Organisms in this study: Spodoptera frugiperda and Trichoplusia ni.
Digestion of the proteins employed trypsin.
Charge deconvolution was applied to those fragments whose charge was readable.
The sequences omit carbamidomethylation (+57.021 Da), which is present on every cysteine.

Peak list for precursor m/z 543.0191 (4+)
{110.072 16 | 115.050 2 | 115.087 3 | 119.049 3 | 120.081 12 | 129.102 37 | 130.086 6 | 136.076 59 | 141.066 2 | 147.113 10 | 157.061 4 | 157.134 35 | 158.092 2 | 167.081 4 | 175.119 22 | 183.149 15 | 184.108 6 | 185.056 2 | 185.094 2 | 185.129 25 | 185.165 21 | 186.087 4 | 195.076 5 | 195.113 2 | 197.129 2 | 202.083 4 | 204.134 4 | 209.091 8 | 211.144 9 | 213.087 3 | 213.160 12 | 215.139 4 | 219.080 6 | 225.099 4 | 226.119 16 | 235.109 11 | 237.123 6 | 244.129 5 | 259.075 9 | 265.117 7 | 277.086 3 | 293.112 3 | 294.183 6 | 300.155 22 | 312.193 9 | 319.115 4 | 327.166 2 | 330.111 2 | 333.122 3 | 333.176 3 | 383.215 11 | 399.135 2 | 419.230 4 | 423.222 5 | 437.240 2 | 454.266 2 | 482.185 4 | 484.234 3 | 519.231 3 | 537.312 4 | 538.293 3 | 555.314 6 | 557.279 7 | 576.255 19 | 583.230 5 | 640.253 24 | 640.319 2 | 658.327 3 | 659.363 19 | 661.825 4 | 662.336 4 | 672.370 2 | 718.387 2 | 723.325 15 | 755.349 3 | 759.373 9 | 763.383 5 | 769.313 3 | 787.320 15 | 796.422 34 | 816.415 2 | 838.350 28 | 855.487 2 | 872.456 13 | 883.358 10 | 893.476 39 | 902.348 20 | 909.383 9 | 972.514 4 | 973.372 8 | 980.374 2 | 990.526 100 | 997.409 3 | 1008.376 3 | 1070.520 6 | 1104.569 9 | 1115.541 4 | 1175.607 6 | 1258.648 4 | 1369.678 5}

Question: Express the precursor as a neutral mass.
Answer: Applying (m/z − 1.00728) × 4 yields 2168.047 Da.

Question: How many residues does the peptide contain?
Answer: 18 residues in total.

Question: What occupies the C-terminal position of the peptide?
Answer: Arginine, symbol R.

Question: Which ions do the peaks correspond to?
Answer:
110.072 → imm(H)
136.076 → imm(Y)
158.092 → y(1)-NH3
175.119 → y(1)
226.119 → b(2)-H2O
244.129 → b(2)
294.183 → internal PLT-H2O
312.193 → internal PLT
333.122 → internal M(ox)AN
383.215 → y(3)
437.240 → b(4)-NH3
454.266 → b(4)
538.293 → b(5)-NH3
555.314 → b(5)
659.363 → y(5)
661.825 → y(11)^2
796.422 → y(6)
893.476 → y(7)
990.526 → y(8)
1104.569 → y(9)
1115.541 → b(10)-CH4SO
1175.607 → y(10)
1258.648 → y(11)-CH4SO

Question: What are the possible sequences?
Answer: DKPLTYEM(ox)ANPPHYIAHR
Certainty: 98%

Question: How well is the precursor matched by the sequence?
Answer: That is an error of 0.0 ppm, since the calculated m/z is 543.0191.

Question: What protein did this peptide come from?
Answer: SFRICE_022366 (SFRICE_022366, A0A2H1WK49, Spodoptera frugiperda), residues 51 to 68; the same sequence is also encoded elsewhere (other genes: 2).

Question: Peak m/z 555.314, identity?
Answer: At m/z 555.314 the ion is b(5), which denotes the first 5 residues (DKPLT), charge 1+.

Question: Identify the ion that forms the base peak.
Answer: Peak at m/z 990.526, assigned y(8): the last 8 residues (PPHYIAHR), charge 1+.